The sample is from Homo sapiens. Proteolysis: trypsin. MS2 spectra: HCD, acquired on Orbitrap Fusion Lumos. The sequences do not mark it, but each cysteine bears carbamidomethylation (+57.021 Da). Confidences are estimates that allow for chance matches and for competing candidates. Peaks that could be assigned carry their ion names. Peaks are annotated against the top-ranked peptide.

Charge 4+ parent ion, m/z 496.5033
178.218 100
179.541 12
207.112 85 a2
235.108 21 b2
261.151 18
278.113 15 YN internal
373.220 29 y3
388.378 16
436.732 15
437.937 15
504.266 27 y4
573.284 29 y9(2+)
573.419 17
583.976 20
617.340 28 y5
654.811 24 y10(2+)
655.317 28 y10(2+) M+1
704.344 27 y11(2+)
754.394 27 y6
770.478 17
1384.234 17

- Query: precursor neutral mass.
  The expression (m/z − 1.00728) × 4 evaluates to 1981.984 Da.

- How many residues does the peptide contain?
  Its length is 15 residues.

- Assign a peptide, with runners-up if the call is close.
  SFVK[GG]VYNYNHLMPTR
Estimated probability: 99%
Alternative assignments: none close

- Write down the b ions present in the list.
  b2.